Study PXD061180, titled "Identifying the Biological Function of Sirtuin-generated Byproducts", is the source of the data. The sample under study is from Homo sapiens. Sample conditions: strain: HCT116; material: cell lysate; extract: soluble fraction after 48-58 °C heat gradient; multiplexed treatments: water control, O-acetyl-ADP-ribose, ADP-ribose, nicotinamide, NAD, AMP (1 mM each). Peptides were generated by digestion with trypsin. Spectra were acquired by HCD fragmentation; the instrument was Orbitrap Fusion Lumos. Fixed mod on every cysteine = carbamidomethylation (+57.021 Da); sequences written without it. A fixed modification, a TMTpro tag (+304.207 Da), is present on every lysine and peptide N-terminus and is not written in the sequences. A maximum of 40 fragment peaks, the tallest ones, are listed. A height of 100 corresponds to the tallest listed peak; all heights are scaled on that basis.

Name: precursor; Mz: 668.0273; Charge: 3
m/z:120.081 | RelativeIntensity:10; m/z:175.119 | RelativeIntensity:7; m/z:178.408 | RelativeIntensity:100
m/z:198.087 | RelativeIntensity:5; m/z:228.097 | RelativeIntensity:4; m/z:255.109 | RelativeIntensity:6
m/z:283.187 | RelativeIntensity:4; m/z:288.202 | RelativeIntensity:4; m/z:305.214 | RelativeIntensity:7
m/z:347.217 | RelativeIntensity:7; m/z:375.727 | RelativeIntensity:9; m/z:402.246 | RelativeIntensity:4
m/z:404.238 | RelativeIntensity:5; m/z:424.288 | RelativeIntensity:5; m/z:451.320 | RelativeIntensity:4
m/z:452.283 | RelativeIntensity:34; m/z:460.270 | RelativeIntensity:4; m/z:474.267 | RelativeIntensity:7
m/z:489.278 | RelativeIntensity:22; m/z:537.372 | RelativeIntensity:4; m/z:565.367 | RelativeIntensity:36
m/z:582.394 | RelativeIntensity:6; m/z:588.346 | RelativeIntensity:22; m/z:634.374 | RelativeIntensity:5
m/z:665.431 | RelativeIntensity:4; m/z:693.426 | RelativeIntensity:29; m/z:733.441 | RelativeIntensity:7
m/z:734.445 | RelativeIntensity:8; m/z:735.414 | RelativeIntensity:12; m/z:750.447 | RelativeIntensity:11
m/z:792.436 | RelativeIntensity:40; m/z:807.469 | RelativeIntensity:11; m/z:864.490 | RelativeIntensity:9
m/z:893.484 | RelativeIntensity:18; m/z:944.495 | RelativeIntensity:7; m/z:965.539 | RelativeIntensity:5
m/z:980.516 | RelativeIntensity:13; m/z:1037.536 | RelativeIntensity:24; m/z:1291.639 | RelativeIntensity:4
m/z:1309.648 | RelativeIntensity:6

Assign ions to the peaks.
175.119 y_1+ +R | 288.202 y_2+ +L | 402.246 y_3+ +N | 489.278 y_4+ +S | 588.346 y_5+ +V | 735.414 y_6+ +F | 792.436 y_7+ +G | 893.484 y_8+ +T | 980.516 y_9+ +S | 1037.536 y_10+ +G | 1309.648 y_14+ | 452.283 b_1+ +F | 565.367 b_2+ +L | 693.426 b_3+ +Q | 750.447 b_4+ +G | 807.469 b_5+ +G | 864.490 b_6+ +G | 965.539 b_7+ +T | 1291.639 y_14-H2O+ | 424.288 a_1+ | 537.372 a_2+ | 665.431 a_3+ | 120.081 Imm-F | 305.214 cleaved tag

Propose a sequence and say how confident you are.
* FLQGGGTGSTGFVSNLR - 99%